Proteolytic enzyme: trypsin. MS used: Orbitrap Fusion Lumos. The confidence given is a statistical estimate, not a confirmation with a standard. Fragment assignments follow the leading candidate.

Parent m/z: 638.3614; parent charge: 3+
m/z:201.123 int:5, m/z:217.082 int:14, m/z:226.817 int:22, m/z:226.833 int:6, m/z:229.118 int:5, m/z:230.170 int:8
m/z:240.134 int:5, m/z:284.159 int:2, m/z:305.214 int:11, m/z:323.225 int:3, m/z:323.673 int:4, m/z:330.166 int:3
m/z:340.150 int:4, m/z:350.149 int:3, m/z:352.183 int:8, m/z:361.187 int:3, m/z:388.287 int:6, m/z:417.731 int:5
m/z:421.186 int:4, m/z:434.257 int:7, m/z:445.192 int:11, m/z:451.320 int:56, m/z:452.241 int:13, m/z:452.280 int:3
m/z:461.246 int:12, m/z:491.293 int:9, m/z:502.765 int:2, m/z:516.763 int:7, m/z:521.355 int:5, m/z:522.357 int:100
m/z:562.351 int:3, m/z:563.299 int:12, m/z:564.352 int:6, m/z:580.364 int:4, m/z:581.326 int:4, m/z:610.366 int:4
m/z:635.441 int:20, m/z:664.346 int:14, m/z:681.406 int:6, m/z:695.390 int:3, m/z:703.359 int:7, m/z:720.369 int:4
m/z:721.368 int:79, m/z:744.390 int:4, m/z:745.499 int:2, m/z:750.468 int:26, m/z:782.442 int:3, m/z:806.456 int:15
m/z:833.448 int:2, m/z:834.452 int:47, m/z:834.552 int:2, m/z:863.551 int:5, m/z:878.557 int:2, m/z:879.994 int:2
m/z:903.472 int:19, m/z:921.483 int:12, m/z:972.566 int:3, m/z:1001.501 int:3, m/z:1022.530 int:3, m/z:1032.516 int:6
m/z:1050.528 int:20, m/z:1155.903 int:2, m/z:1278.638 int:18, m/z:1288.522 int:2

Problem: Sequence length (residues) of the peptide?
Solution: The peptide has 12 residues.

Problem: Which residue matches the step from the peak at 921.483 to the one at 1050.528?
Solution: The peaks are 129.045 apart, matching glutamate (E) with residue mass 129.043.

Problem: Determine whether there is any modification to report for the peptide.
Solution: Yes - a TMTpro tag on the N-terminus and a TMTpro tag on K12.

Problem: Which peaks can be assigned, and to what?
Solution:
y1	451.32
y2	522.36
y3	635.44
y4	750.47
y5	863.55
b1	434.26
b2	563.30
b3	664.35
b4	721.37
b5	834.45
b6	921.48
b7	1050.53
b9	1278.64
b4-H2O	703.36
b6-H2O	903.47
b7-H2O	1032.52
a5	806.46
a7	1022.53
int(IS)	201.12
int(SE)	217.08
int(LD)	229.12
int(ISE)	330.17
int(SELD)	445.19
tag ion	305.21

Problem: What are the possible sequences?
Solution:
1. [TMTpro]-EETGISELDIAK[TMTpro] - 99%

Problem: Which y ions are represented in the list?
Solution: y1, y2, y3, y4 and y5.